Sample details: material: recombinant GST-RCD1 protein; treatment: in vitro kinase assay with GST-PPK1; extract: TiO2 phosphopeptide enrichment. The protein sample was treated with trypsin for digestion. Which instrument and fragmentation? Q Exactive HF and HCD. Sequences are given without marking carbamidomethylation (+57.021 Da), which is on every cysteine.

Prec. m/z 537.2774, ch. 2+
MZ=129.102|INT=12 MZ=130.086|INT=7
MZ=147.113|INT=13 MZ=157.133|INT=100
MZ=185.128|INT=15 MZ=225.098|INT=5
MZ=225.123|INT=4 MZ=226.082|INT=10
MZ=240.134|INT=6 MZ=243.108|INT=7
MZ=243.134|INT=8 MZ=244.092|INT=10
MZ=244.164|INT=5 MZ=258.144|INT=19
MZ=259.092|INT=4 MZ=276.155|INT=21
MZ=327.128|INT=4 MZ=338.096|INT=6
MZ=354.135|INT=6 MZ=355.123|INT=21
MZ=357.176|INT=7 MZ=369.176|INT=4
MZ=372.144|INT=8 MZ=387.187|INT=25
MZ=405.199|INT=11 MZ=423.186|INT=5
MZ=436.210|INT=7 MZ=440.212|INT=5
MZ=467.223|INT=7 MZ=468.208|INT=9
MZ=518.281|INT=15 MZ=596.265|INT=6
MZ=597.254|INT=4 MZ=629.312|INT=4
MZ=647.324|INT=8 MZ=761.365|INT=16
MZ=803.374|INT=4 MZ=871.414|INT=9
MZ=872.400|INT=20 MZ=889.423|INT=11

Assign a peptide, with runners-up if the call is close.
AIQNELEEK
Posterior probability: 0.99

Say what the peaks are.
129.102 is y1-H2O | 130.086 is y1-NH3 | 147.113 is y1 | 157.133 is a2 | 185.128 is b2 | 225.123 is internal EL-H2O | 226.082 is internal NE-H2O | 243.108 is internal QN | 243.134 is internal EL | 244.092 is internal NE | 258.144 is y2-H2O | 259.092 is internal EE | 276.155 is y2 | 357.176 is internal NEL | 387.187 is y3-H2O | 405.199 is y3 | 436.210 is y7-H2O++ | 518.281 is y4 | 629.312 is y5-H2O | 647.324 is y5 | 761.365 is y6 | 871.414 is y7-H2O | 872.400 is y7-NH3 | 889.423 is y7